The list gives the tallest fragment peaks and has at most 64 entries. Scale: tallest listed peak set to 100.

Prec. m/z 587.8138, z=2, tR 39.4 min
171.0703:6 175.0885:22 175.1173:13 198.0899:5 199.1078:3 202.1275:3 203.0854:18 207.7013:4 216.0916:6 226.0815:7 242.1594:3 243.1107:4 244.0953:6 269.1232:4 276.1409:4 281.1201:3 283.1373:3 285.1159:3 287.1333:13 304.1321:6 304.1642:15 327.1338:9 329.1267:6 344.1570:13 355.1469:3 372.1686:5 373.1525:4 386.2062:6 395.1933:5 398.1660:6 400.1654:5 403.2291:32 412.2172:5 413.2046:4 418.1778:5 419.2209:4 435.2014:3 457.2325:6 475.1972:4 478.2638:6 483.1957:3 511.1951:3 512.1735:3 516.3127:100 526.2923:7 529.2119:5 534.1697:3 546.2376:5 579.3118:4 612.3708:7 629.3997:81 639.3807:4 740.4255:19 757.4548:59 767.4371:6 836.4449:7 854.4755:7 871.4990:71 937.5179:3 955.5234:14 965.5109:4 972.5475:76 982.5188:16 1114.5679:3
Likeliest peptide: AMTNQILVER (very high)
Monoisotopic mass: 1173.6176 Da
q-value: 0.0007
From protein: Carbamoyl-phosphate synthase [ammonia], mitochondrial (Cps1, P07756)
Protein's organism: Rattus norvegicus
Marked peaks:
171.0703 6 n/a
175.0885 22 a2
175.1173 13 y1
198.0899 5 n/a
199.1078 3 n/a
202.1275 3 n/a
203.0854 18 b2
207.7013 4 n/a
216.0916 6 n/a
226.0815 7 n/a
242.1594 3 n/a
243.1107 4 int(NQ)
244.0953 6 n/a
269.1232 4 n/a
276.1409 4 a3
281.1201 3 n/a
283.1373 3 n/a
285.1159 3 n/a
287.1333 13 y2-17
304.1321 6 b3
304.1642 15 y2
327.1338 9 n/a
329.1267 6 n/a
344.1570 13 int(TNQ)
355.1469 3 n/a
372.1686 5 n/a
373.1525 4 n/a
386.2062 6 y3-17
395.1933 5 n/a
398.1660 6 n/a
400.1654 5 b4-18
403.2291 32 y3
412.2172 5 n/a
413.2046 4 n/a
418.1778 5 b4
419.2209 4 n/a
435.2014 3 n/a
457.2325 6 n/a
475.1972 4 int(MTNQ)
478.2638 6 y8-17(2+)
483.1957 3 n/a
511.1951 3 n/a
512.1735 3 n/a
516.3127 100 y4
526.2923 7 n/a
529.2119 5 b5-17
534.1697 3 n/a
546.2376 5 b5
579.3118 4 parent-17(2+)
612.3708 7 y5-17
629.3997 81 y5
639.3807 4 n/a
740.4255 19 y6-17
757.4548 59 y6
767.4371 6 n/a
836.4449 7 n/a
854.4755 7 y7-17
871.4990 71 y7
937.5179 3 n/a
955.5234 14 y8-17
965.5109 4 n/a
972.5475 76 y8
982.5188 16 n/a
1114.5679 3 n/a

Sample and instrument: Source species: Rattus norvegicus. Recorded for this sample: strain: Sprague-Dawley; material: liver tissue. Proteolytic enzyme: trypsin. These spectra were measured on impact II.